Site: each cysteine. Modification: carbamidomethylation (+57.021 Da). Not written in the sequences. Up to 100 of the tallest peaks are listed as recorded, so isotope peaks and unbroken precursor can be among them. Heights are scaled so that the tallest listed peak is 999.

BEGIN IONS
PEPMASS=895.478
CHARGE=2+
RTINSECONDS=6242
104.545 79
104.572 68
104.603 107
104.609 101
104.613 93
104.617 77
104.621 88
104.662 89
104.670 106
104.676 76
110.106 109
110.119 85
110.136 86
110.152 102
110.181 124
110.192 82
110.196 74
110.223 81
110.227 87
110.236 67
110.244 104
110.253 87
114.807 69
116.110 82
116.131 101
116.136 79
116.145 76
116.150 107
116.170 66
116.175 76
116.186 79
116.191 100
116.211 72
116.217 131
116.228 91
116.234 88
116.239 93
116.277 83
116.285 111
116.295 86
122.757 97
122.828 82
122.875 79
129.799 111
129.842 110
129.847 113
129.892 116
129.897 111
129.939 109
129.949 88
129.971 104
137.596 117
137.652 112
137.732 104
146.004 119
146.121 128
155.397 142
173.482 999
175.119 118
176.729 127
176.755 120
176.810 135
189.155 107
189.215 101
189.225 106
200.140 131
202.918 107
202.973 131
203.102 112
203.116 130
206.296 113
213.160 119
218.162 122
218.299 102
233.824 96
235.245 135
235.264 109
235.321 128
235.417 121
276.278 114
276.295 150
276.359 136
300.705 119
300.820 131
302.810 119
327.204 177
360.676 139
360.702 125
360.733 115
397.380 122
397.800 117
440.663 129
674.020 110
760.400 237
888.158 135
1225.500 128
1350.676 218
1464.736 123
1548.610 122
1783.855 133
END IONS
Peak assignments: 175.12 (y_1), 760.40 (y_6), 1350.68 (y_11), 327.20 (b_3), 200.14 (a_2)
Candidate peptides: {"NLVLFDNLTPIYPDR": "90%"}
Molecular formula: C83H128N20O24 | Monoisotopic mass: 1788.9410 Da | Matched intensity: 7% | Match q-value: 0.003 | Taxon: Nitratidesulfovibrio vulgaris | Neutral mass: 1788.941 Da | Order not fixed by the main ion series: N1-V3, F5-T9, P10-D14

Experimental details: Sample species: Nitratidesulfovibrio vulgaris str. Hildenborough. The sample: strain: Hildenborough DSM 644; material: whole cell pellet; treatment: no sulfamethoxazole; dose: 0 µM; medium: hydrogen, acetate, sulfate; time: day 31, late stationary phase; extract: tryptic digest of crude extract. The digesting enzyme was trypsin. Run on Orbitrap Fusion, fragmented with HCD.